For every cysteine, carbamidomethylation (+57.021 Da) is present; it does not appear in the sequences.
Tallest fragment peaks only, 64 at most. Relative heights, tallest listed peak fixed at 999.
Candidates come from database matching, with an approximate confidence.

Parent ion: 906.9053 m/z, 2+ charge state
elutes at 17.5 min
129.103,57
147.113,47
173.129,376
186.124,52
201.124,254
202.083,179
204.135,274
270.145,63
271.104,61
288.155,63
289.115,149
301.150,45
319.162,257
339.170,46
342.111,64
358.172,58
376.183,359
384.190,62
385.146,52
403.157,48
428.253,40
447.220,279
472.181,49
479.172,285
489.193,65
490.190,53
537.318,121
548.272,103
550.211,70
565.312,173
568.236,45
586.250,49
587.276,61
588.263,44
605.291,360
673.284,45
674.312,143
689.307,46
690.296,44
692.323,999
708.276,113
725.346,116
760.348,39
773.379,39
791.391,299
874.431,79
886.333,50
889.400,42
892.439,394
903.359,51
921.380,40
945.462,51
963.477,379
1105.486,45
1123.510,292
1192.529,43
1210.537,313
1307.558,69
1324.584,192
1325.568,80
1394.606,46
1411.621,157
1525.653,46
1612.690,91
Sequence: SLSNSNSCATVSGTAGN[Deamidated]GK
Conf.: 99%
Elemental formula: C69H117N23O32S
Calculated monoisotopic mass: 1811.7956 Da
Mass error: +0.3 ppm
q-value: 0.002
Order not shown by the fragments: S1-L2
Identified fragments:
mz,ion
147.113,y1
204.135,y2
319.162,y3
376.183,y4
447.220,y5
548.272,y6
605.291,y7
692.323,y8
791.391,y9
892.439,y10
963.477,y11
1123.510,y12
1210.537,y13
1324.584,y14
1411.621,y15
1525.653,y16
1612.690,y17
201.124,b2
288.155,b3
921.380,b9
129.103,y1-H2O
186.124,y2-H2O
301.150,y3-H2O
358.172,y4-H2O
587.276,y7-H2O
588.263,y7-NH3
674.312,y8-H2O
773.379,y9-H2O
874.431,y10-H2O
945.462,y11-H2O
1192.529,y13-H2O
1307.558,y14-NH3
270.145,b3-H2O
384.190,b4-H2O
586.250,b6-NH3
673.284,b7-NH3
903.359,b9-H2O
173.129,a2
202.083,internal SN
271.104,internal SNS-H2O
289.115,internal SNS
403.157,internal SNSN

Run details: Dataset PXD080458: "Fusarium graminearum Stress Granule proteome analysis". The material is from Fusarium graminearum. Sample conditions: extract: stress granule-enriched fraction. Digestion of the proteins employed trypsin. Analysis was carried out on Q Exactive.